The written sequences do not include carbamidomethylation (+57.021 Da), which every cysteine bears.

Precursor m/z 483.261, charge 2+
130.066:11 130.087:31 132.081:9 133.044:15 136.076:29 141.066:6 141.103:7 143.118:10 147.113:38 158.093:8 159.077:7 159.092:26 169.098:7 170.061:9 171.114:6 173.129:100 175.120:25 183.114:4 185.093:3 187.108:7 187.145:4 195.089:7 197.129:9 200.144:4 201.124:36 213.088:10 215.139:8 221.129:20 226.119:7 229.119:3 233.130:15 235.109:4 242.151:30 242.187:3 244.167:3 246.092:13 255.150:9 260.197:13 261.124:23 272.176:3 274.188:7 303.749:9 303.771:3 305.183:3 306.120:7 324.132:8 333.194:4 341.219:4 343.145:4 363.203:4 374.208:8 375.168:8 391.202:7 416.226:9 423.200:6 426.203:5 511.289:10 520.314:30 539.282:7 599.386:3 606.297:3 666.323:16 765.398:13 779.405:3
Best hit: SIMNPYIK, 95%
Modifications: none; Calculated monoisotopic mass: 964.5052 Da; Share of listed intensity explained: 41%; Bond coverage: 4 of 7; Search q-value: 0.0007; From protein: ATP synthase peripheral stalk subunit OSCP, mitochondrial (ATP5PO, A0A9L0SXV8); Protein's organism: Equus caballus; Order taken from the database: S1-I2, M3-N4, P5-Y6
Identified fragments: 130.087 = y1-NH3; 136.076 = imm Y; 147.113 = y1; 173.129 = a2; 183.114 = b2-H2O; 201.124 = b2; 242.187 = y2-H2O; 260.197 = y2; 343.145 = internal MNP; 374.208 = internal PYI; 375.168 = internal NPY; 520.314 = y4; 765.398 = y6

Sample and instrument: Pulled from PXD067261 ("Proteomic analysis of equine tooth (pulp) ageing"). The material is from Equus caballus. Sample conditions: material: dental pulp of cheek tooth; extract: guanidine hydrochloride extract. The enzyme used for digestion was trypsin. These spectra were measured on Q Exactive HF.